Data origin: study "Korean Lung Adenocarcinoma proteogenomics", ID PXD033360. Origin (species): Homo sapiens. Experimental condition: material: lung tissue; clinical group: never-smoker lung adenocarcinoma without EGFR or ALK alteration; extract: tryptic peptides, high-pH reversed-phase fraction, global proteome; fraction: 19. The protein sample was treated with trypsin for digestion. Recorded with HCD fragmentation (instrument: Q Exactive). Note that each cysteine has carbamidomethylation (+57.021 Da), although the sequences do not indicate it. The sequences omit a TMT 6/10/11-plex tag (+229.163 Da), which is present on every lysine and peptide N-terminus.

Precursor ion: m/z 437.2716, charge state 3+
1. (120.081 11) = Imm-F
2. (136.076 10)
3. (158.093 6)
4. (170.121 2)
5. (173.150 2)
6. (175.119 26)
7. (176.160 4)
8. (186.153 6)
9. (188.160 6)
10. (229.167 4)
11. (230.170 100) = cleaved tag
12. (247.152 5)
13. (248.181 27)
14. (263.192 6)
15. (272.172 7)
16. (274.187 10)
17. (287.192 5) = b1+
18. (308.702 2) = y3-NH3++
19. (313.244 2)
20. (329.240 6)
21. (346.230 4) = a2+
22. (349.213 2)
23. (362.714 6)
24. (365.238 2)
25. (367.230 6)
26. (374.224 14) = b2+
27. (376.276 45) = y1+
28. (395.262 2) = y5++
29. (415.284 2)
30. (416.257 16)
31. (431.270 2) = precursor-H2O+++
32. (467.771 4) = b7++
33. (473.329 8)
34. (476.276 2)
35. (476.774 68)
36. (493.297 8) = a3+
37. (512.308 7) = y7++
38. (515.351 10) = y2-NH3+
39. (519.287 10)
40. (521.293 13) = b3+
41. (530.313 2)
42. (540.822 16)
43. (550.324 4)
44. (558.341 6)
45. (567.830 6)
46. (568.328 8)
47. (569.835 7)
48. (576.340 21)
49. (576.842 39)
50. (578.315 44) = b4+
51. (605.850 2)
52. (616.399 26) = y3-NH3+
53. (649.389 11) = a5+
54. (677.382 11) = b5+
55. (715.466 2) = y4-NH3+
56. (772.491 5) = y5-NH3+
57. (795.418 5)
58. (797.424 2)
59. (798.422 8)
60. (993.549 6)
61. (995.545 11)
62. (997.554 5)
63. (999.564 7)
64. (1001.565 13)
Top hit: GSFGVTRK
Reliability: firm
PTMs: only the fixed ones
Formula: C53[13C]8H102N14[15N]2O15
Monoisotopic mass: 1308.7920 Da
Share of listed intensity explained: 44%
Backbone bonds with an ion: 6 of 7
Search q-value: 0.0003
Protein match: Huntingtin (HTT, P42858)
Organism: Homo sapiens
Stretches of unproven order: T6-R7